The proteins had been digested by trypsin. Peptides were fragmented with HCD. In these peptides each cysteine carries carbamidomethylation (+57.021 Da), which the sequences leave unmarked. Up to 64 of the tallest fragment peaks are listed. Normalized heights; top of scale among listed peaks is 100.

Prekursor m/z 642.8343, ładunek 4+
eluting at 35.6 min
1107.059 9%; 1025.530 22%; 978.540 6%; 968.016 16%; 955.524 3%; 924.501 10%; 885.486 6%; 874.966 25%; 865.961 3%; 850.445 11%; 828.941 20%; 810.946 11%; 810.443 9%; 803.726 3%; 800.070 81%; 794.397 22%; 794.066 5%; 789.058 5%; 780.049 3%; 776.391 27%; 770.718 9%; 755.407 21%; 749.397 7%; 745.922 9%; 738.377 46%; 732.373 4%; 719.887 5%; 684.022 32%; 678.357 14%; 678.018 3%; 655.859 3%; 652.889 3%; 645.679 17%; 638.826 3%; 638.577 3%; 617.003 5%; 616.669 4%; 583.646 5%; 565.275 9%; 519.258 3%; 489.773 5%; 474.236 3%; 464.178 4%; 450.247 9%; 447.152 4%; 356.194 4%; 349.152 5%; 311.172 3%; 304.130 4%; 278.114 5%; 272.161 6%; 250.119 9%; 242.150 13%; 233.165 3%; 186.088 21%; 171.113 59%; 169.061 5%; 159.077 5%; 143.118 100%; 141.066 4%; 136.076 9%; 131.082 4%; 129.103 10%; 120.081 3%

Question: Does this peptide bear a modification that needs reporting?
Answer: No modification to report.

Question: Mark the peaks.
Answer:
mz,ion
450.25,y4
565.28,y5 +D
678.36,y6 +L
749.40,y7 +A
850.45,y8 +T
978.54,y9 +K
489.77,y9(2+)
652.89,y12(2+) +KVV
745.92,y14(2+) +GE
810.44,y15(2+) +E
874.97,y16(2+) +E
583.65,y16(3+)
924.50,y17(2+) +V
616.67,y17(3+)
968.02,y18(2+) +S
645.68,y18(3+)
1025.53,y19(2+) +D
684.02,y19(3+)
1107.06,y20(2+) +Y
738.38,y20(3+)
776.39,y21(3+) +N
800.07,y22(3+) +A
171.11,b2 +AV
242.15,b3 +A
356.19,b4 +N
519.26,b5 +Y
732.37,y7-NH3
865.96,y16-H2O(2+)
143.12,a2
638.58,parent-NH3(4+)
186.09,internal AN
250.12,internal NY-CO
278.11,internal NY
349.15,internal ANY
464.18,internal ANYD
120.08,F immonium
136.08,Y immonium
617.00,y17(3+) isotope
638.83,parent-NH3(4+) isotope
810.95,y15(2+) isotope

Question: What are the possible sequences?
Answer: AVANYDSVEEGEKVVKTALDAFGR
Confidence: 0.99
Other possibilities: none